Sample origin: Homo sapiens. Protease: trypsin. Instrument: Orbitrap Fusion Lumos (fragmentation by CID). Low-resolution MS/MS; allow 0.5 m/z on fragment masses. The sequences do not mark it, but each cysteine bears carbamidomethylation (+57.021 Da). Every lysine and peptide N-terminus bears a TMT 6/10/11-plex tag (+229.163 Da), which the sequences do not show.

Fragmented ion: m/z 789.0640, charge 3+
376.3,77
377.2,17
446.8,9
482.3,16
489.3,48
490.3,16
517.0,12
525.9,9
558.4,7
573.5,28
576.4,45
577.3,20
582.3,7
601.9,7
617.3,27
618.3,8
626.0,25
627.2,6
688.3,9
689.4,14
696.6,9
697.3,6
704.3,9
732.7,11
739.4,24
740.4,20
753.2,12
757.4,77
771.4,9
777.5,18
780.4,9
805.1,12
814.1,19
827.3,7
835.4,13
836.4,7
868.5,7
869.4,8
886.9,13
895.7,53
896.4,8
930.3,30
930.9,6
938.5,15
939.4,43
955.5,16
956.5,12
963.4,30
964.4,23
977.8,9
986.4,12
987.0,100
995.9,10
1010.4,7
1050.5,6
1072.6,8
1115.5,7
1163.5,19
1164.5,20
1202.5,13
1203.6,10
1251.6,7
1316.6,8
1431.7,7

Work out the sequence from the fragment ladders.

Precursor: m/z 789.0640; charge: 3+; neutral mass: 2364.170 Da.

Reading the y ions from the C-terminus, with water plus a proton (19.018) as the start:
y1 376.3: +357.3 = K(+229.16)
y2 489.3: +113.0 = L/I
y3 576.4: +87.1 = S
y4 739.4: +163.0 = Y
y5 868.5: +129.1 = E
y6 955.5: +87.0 = S
y7 1115.5: +160.0 = C(+57.02)
y8 1202.5: +87.0 = S
From the last y ion up to MH+: 1162.7 = a gap that this step does not resolve

The b ladder begins at 1.007 (a proton) and is read from the N-terminus:
b(n) 617.3: +616.3 = a gap that this step does not resolve
b(n) 688.3: +71.0 = A
b(n) 835.4: +147.1 = tentatively F, or M(+15.99)
b(n) 963.4: +128.0 = a gap that could be Q, or A + G
b(n) 1050.5: +87.1 = S
b(n) 1163.5: +113.0 = L/I

These singly charged ions give only part of the sequence: {616.3}A{147.1}{128.0}SLSCSEYSLK. I and L are not distinguished.

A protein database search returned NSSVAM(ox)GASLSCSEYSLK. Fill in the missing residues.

(tmt)-NSSV accounts for the 616.3 gap (calc. 616.338).
M(ox) accounts for the 147.1 gap (calc. 147.035).
GA accounts for the 128.0 gap (calc. 128.059).
Whole peptide: calculated 2364.171 Da, measured 2364.170.

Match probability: 99%
Interpreted peaks: 376.3 y1; 377.2 y1 13C; 446.8 b7(2+); 482.3 b8(2+); 489.3 y2; 490.3 y2 13C; 525.9 b9(2+); 576.4 y3; 577.3 y3 13C; 582.3 b10(2+); 601.9 y8(2+); 617.3 b4; 618.3 b4 13C; 626.0 b11(2+); 688.3 b5; 739.4 y4; 757.4 y12-18(2+) or y12-17(2+); 814.1 b14(2+); 835.4 b6; 836.4 b6 13C; 868.5 y5; 895.7 b15(2+); 938.5 y6-17; 955.5 y6; 956.5 y6 13C; 963.4 b8; 964.4 b8 13C; 986.4 b17-18(2+); 995.9 b17(2+); 1050.5 b9; 1115.5 y7; 1163.5 b10; 1202.5 y8; 1203.6 y8 13C